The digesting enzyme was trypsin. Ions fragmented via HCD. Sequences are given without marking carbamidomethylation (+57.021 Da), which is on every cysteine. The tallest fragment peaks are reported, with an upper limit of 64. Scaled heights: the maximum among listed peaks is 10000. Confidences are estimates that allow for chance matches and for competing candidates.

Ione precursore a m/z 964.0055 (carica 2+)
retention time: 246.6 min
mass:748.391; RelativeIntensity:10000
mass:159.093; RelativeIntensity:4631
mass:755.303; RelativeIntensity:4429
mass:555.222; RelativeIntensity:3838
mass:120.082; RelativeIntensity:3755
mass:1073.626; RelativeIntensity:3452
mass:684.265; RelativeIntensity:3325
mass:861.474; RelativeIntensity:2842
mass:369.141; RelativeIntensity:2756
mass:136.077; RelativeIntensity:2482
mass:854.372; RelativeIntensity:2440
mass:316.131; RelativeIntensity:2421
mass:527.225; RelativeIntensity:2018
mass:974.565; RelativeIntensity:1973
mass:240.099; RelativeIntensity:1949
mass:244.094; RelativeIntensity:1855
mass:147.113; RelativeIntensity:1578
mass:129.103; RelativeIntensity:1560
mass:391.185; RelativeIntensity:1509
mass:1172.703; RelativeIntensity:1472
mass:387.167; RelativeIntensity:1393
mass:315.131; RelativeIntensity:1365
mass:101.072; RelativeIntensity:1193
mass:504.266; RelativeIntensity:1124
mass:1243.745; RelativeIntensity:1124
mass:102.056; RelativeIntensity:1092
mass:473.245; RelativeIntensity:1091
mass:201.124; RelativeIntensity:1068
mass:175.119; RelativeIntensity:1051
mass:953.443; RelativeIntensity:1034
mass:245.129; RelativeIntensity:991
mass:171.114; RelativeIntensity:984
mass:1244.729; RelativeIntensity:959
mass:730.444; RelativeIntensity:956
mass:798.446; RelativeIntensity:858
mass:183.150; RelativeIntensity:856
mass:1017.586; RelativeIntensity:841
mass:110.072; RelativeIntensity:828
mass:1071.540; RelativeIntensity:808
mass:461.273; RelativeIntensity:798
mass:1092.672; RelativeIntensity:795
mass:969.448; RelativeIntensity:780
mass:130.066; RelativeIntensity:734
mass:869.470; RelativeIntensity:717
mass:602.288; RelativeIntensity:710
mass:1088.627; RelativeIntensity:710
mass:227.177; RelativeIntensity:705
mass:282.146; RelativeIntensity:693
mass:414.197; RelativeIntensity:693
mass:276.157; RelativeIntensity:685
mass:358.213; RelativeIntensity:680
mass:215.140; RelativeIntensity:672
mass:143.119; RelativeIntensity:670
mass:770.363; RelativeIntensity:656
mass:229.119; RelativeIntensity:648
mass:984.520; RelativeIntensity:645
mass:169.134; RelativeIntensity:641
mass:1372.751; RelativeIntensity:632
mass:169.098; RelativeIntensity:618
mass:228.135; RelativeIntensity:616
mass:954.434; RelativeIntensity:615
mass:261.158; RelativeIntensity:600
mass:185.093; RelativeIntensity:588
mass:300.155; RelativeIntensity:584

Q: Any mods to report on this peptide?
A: Reportable modification: yes; cyclisation to pyroglutamate on the N-terminus.

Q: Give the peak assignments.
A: immonium Q (101.07), immonium E (102.06), immonium F (120.08), y1-H2O (129.10), int AV-CO (143.12), y1 (147.11), immonium W (159.09), int AV (171.11), int ID-CO (201.12), int LI (227.18), int ID (229.12), b2 (240.10), int PF (245.13), y2 (276.16), int EAV-H2O (282.15), int EAV (300.16), int EW (316.13), int IPF (358.21), b3 (369.14), int WEA (387.17), y3 (391.19), int PFID (473.25), y4 (504.27), a4 (527.23), b4 (555.22), int PFIDE (602.29), b5 (684.27), y6 (748.39), b6 (755.30), b7 (854.37), y7 (861.47), b8 (953.44), y8 (974.57), y9 (1073.63), y10 (1172.70), y11 (1243.75)

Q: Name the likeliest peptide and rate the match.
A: (-17.03)-QQEWEAVVLIPFIDEK
Estimated confidence: secure, 99%

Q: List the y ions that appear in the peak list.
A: y1, y2, y3, y4, y6, y7, y8, y9, y10 and y11.

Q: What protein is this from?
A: 5'-3' exoribonuclease 1 (XRN1, Q8IZH2), residues 557 to 572.